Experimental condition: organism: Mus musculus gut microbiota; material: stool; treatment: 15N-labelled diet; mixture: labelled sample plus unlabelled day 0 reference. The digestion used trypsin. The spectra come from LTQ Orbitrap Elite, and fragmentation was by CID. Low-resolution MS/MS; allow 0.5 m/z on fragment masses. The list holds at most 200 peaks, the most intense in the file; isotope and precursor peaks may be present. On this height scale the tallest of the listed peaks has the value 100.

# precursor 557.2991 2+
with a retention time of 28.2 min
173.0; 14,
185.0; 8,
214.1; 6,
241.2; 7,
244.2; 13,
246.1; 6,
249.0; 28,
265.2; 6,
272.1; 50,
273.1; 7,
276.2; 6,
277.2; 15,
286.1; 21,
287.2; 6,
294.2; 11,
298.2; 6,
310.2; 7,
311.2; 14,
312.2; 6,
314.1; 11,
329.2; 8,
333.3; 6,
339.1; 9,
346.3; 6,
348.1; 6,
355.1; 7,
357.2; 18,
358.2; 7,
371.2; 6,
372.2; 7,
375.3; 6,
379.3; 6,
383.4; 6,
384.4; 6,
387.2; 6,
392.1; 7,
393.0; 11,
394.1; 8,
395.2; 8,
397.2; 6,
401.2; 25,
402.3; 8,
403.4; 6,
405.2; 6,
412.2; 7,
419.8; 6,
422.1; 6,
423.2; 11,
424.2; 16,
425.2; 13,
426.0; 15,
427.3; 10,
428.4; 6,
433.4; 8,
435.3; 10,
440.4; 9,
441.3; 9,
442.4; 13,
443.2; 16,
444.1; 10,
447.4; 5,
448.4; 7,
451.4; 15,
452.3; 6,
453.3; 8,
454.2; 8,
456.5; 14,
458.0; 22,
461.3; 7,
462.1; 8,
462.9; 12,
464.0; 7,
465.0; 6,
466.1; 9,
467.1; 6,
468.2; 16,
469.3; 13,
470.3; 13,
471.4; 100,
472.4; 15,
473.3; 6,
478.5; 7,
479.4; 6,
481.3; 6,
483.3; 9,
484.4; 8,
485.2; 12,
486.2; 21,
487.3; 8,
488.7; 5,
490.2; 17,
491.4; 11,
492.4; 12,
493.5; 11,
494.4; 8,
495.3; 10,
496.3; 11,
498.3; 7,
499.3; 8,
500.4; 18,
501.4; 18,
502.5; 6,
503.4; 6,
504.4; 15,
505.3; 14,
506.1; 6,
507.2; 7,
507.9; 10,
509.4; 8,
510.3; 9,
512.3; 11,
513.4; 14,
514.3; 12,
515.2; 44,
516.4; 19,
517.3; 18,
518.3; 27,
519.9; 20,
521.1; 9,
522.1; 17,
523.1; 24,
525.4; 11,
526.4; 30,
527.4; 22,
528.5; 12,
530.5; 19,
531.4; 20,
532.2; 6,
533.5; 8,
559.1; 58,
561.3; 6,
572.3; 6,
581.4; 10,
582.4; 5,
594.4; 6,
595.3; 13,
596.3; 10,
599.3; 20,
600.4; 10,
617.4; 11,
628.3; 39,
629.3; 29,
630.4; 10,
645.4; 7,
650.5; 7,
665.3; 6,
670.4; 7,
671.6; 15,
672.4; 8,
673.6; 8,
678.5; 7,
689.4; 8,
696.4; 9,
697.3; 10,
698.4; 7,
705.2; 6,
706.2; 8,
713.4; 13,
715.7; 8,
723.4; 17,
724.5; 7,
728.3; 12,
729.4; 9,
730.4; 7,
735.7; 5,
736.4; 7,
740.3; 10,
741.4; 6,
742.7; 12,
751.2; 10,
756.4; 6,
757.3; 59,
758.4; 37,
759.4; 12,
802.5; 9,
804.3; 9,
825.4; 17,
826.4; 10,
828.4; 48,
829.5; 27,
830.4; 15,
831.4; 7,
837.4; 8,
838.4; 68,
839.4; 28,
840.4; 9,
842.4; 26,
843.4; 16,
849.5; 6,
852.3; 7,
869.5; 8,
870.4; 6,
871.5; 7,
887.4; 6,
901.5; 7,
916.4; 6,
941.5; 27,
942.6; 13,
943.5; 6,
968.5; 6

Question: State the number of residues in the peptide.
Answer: A total of 10 residues.

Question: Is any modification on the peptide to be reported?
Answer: No modification to report.

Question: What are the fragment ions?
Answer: 272.1 (y2 +PR); 401.2 (y3 +E); 515.2 (y4 +N); 628.3 (y5 +L); 757.3 (y6 +E); 828.4 (y7 +A); 941.5 (y8 +L); 471.4 (y8^2); 173.0 (b2 +TA); 286.1 (b3 +L); 357.2 (b4 +A); 486.2 (b5 +E); 599.3 (b6 +L); 713.4 (b7 +N); 842.4 (b8 +E); 339.1 (b4-H2O); 468.2 (b5-H2O); 825.4 (b8-NH3); 329.2 (a4); 402.3 (y3 13C); 487.3 (b5 13C); 516.4 (y4 13C); 600.4 (b6 13C); 758.4 (y6 13C); 826.4 (b8-NH3 13C); 829.5 (y7 13C); 843.4 (b8 13C); 942.6 (y8 13C)

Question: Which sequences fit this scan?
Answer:
* TALAELNEPR, probability 0.99

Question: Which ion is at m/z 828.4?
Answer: Ion y7 is the peak at m/z 828.4: the last 7 residues (AELNEPR), charge 1+.

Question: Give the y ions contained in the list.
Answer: y2, y3, y4, y5, y6, y7 and y8.